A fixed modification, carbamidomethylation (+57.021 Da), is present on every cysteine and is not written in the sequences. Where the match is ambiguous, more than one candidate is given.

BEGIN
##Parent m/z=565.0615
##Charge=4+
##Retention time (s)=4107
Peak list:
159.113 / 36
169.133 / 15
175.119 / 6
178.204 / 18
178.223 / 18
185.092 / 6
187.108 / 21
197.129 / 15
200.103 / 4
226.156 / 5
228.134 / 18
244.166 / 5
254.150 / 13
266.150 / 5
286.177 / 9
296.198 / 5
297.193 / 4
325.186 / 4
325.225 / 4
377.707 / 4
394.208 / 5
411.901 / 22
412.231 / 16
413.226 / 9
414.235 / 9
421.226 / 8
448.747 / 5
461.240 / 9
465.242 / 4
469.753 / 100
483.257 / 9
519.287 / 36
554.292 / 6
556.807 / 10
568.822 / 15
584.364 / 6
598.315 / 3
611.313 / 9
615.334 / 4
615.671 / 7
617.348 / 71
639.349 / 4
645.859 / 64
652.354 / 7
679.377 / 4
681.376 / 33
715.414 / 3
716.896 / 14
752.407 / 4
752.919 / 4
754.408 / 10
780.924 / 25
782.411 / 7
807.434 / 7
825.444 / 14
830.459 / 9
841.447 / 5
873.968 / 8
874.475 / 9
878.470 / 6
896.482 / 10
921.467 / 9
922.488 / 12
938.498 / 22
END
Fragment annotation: 159.113 -> a2, 169.133 -> int PV-28, 175.119 -> y1, 185.092 -> int PS, 187.108 -> b2, 197.129 -> int PV, 200.103 -> int GAA, 228.134 -> int VQ, 254.150 -> int GPV, 286.177 -> b3, 296.198 -> int PVV, 325.186 -> int VQP, 411.901 -> y11(3+), 414.235 -> b4, 421.226 -> y7(2+), 461.240 -> y8-17(2+), 469.753 -> y8(2+), 483.257 -> int PSVGAA, 519.287 -> y9(2+), 568.822 -> y10(2+), 584.364 -> y5, 598.315 -> b6, 615.334 -> y19(3+), 615.671 -> y19(3+) isotope, 617.348 -> y11(2+), 645.859 -> y12(2+), 679.377 -> b7-18, 681.376 -> y13(2+), 716.896 -> y14(2+), 752.407 -> y15(2+), 754.408 -> b8, 780.924 -> y16(2+), 807.434 -> b9-18, 825.444 -> b9, 830.459 -> y17(2+), 841.447 -> y7, 873.968 -> y18(2+), 874.475 -> y18(2+) isotope, 878.470 -> b10-18, 896.482 -> b10, 921.467 -> y8-17, 938.498 -> y8
Best hit: SVVQPSVGAAAGPVVPPCPGRVR
Certainty: confident, 99%
Modified residues: only the fixed ones | Precursor error: +0.3 ppm | Explained intensity: 81% | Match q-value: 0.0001 | Neutral mass: 2256.217 Da

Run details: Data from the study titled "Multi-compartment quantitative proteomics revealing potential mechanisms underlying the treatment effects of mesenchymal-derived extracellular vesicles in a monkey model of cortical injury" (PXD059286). Taxon: Macaca mulatta. Experimental condition: material: depleted plasma; health: cortical injury of primary motor cortex; time: 14 days after injury (before second infusion). enzyme=trypsin. Instrument = Orbitrap Fusion Lumos; fragmentation = HCD.